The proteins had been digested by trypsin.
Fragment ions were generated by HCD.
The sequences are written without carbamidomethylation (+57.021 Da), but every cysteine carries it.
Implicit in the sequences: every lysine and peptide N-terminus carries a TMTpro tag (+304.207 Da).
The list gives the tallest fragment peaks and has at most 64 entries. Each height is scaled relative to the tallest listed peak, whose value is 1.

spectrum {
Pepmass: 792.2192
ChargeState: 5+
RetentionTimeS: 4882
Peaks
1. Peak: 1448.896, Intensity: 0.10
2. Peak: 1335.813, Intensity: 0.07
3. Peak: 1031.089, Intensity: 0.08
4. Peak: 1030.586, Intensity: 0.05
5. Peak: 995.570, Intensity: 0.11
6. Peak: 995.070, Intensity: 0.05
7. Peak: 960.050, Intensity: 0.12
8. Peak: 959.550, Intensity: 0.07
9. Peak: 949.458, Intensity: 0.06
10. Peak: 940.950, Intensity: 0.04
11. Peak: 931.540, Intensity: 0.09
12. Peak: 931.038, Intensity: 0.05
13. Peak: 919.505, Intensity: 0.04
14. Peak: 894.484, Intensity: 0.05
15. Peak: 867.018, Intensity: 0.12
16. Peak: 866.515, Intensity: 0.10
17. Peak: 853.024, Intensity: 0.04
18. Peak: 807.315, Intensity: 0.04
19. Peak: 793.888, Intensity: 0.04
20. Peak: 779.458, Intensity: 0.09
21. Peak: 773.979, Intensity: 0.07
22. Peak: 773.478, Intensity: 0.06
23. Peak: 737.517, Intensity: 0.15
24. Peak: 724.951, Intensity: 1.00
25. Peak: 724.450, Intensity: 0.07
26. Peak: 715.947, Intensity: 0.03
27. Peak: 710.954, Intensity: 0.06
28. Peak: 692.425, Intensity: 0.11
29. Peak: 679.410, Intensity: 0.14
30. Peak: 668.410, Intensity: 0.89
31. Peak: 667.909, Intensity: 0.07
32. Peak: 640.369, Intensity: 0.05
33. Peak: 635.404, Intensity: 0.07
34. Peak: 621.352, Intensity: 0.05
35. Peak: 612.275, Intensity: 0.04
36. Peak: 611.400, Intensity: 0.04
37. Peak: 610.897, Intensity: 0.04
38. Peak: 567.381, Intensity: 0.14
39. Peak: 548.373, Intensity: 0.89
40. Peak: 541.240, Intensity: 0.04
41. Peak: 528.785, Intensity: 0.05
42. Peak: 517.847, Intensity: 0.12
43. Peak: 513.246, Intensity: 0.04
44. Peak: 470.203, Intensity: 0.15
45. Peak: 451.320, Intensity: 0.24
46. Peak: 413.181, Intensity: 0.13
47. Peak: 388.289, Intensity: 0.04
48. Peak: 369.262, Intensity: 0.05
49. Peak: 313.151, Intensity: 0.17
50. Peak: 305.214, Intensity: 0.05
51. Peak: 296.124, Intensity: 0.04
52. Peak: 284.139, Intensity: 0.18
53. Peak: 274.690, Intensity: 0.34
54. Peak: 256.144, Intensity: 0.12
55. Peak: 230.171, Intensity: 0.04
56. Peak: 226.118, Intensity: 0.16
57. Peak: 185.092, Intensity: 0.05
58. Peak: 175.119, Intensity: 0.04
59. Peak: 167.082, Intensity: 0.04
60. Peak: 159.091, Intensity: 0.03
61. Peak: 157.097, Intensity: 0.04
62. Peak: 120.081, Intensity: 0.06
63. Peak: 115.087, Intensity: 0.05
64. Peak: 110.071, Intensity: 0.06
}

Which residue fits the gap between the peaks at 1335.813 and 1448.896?
The difference is 113.083, which corresponds to leucine or isoleucine (L/I), residue mass 113.084.

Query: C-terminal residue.
K, that is, lysine.

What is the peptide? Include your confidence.
KPSLVSDLPWEGAAPQSPSFSGSEDSGSPK
Conf.: very strong, 99%
Alternatives: n/a

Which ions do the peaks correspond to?
mz,ion
120.081,imm. F
157.097,internal-PS-28
159.091,imm. W
167.082,internal-PS-18
185.092,internal-PS
226.118,internal-PQ
256.144,internal-PW-28
274.690,y2^2
284.139,internal-PW
305.214,tag ion
313.151,internal-PQS
369.262,b1^2
413.181,internal-PWE
451.320,y1
470.203,internal-PWEG
517.847,b4^2
541.240,internal-PWEGA
548.373,y2
567.381,b5^2
610.897,b6^2
611.400,b6^2 M+1
612.275,internal-PWEGAA
635.404,y3
668.410,b7^2
692.425,y4
715.947,b8-18^2
724.951,b8^2
737.517,b1
773.478,b9^2
773.979,b9^2 M+1
779.458,y5
866.515,b10^2
867.018,b10^2 M+1
894.484,y6
931.038,b11^2
931.540,b11^2 M+1
940.950,y16-17^2
949.458,y16^2
959.550,b12^2
960.050,b12^2 M+1
995.070,b13^2
995.570,b13^2 M+1
1030.586,b14^2
1031.089,b14^2 M+1
1335.813,b7
1448.896,b8

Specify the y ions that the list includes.
y1, y2, y3, y4, y5, y6 and y16.